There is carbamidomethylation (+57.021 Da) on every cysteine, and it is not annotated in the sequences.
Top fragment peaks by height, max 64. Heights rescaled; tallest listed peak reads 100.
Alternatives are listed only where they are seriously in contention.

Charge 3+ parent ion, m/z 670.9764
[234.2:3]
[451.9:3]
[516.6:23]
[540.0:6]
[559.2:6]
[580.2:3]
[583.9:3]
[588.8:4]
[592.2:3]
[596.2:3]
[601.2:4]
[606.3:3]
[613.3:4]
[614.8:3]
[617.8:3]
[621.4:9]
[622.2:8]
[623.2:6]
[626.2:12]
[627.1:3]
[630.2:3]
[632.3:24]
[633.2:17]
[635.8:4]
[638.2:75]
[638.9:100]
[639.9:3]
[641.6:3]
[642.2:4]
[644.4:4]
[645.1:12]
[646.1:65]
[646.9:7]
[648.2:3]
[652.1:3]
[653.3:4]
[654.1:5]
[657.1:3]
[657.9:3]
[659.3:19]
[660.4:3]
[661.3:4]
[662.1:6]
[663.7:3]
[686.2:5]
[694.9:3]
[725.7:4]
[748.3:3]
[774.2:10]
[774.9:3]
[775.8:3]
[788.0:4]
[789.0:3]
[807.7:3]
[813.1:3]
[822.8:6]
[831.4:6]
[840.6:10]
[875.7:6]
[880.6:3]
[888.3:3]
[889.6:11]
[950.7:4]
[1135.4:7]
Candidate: RLS(+79.97)ESLHSADENKTESK 65%; alternatively RLSES(+79.97)LHSADENKTESK 20%; alternatively RLSESLHS(+79.97)ADENKTESK 10%
Localization is not certain.
Source protein: Biorientation of chromosomes in cell division protein 1-like 1 (Bod1l, E9Q6J5); Protein positions: 630-646; Observed mass: 2009.907 Da
Fragment matches for the first candidate: 234.2 -> y(2) | 516.6 -> b(13)^3 | 540.0 -> b(10)-98^2 | 588.8 -> b(10)^2 | 592.2 -> y(5) | 638.2 -> precursor-98^3 | 661.3 -> b(12)-98^2 | 748.3 -> b(6)-18 | 774.2 -> b(13)^2 | 775.8 -> b(14)-98^2 | 788.0 -> y(14)^2 | 840.6 -> b(15)-98^2 | 889.6 -> b(15)^2

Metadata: The specimen is from Mus musculus. Sample conditions: material: secondary neurospheres (neural stem cells). Enzyme used for proteolysis: trypsin. Mass spectrometer: LTQ Orbitrap. The fragment scans are low resolution (about ±0.5 m/z).